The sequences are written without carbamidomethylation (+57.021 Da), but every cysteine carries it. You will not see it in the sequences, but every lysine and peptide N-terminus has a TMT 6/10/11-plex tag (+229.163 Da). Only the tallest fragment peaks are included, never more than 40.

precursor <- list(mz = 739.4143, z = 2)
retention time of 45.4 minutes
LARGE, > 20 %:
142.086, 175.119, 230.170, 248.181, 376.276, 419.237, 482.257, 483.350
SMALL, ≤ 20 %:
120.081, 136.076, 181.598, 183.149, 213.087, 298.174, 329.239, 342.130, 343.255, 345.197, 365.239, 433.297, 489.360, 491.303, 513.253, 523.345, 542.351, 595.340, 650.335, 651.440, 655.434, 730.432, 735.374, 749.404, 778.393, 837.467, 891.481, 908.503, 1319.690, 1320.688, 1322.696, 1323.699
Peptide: YQEVIQELAR
Conf.: 0.90
Monoisotopic mass: 1476.8139 Da | Intensity explained: 25% | Cleavages seen: 3 of 9 | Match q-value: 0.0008 | Protein: Zinc finger FYVE domain-containing protein 26 (Zfyve26, D4A8G9) | Protein positions: 871-880
Fragment matches:
imm(Y)	136.076
y1	175.119
whole tag	230.170
a1	365.239
b3	650.335
b4	749.404

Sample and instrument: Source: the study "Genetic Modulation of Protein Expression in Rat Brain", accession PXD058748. Sampled organism(s): Rattus norvegicus. Sample conditions: material: whole brain. The peptides come from proteins digested with trypsin. How were the spectra acquired? On Orbitrap Fusion, using HCD.